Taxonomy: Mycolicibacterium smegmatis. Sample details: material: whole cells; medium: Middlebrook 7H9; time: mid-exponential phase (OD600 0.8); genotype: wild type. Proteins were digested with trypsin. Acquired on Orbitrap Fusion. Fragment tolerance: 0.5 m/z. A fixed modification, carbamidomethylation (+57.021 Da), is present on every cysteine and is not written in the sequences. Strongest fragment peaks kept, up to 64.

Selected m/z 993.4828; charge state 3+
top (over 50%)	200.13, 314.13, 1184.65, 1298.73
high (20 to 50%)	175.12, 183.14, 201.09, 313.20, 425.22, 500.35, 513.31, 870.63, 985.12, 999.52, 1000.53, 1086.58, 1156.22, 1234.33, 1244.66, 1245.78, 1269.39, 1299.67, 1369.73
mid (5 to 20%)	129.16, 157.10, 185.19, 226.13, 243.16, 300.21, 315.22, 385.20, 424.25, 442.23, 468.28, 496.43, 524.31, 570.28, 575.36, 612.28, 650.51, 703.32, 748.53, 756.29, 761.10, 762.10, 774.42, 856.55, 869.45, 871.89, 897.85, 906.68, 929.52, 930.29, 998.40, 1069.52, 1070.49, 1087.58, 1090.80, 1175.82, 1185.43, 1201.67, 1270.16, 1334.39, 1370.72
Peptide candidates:
  AQLEAVGPNEDDKIEAPDSPQAQATLDR - firm
Theoretical neutral mass: 2977.4265 Da
Mass error: +0.0 ppm
Neutral mass: 2977.427 Da
Explained peaks: b2 at 200.13; y12 at 1298.73; y9 at 999.52; y12 iso1 at 1299.67; y10 at 1086.58; y1 at 175.12; b3 at 313.20; b2-NH3 at 183.14; b4-NH3 at 425.22; y9(2+) at 500.35; y16(2+) at 870.63; y13 at 1369.73; y24(2+) at 1269.39; b5 at 513.31; y9 iso1 at 1000.53; y10-NH3 at 1069.52; y10 iso1 at 1087.58; y6 at 703.32; y7 at 774.42; b6 at 612.28; y10-NH3 iso1 at 1070.49; b4 at 442.23; y13 iso1 at 1370.72; y5 at 575.36; y11 at 1201.67; y1-H2O or b3(2+) at 157.10; b4-H2O at 424.25; y3-H2O at 385.20